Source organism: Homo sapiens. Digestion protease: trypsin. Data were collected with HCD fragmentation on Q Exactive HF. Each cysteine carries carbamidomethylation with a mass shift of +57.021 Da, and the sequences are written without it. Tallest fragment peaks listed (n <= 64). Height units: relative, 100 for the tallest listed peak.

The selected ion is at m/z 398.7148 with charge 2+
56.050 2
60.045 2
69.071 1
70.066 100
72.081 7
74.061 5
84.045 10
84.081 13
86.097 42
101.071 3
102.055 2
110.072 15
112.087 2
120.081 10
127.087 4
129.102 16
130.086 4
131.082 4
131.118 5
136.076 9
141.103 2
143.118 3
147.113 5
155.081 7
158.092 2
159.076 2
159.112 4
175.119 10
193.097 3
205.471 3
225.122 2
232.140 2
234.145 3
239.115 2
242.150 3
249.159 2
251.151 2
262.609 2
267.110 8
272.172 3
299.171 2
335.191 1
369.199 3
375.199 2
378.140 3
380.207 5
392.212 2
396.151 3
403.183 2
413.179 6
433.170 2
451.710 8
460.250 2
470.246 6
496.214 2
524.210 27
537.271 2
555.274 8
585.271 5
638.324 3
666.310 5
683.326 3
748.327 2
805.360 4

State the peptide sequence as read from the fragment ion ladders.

The precursor ion at m/z 398.7148 carries charge 2+, so its neutral mass is 795.415 Da.

y series, C-terminal end first, starting from the mass of water plus a proton (19.018):
y1 147.113: +128.095 = K
y2 234.145: +87.032 = S
y3 335.191: +101.046 = T
y4 392.212: +57.021 = G
y5 555.274: +163.062 = Y
y6 683.326: +128.052 = Q
The last y ion falls 113.10 short of MH+, which corresponds to L/I

The peptide in the match is IQYGTSK, at 795.413 Da by calculation. Note that the steps do not separate L from I.

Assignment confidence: 99%
Interpreted peaks: imm S (60.045) | imm T (74.061) | imm Q-NH3 (84.045) | imm K-NH3 (84.081) | imm L/I (86.097) | imm Q (101.071) | y1-H2O (129.102) | y1-NH3 (130.086) | imm Y (136.076) | y1 (147.113) | b2-NH3 (225.122) | y2 (234.145) | b2 (242.150) | y3 (335.191) | y4 (392.212) | y5-H2O (537.271) | y5 (555.274) | y6-NH3 (666.310) | y6 (683.326)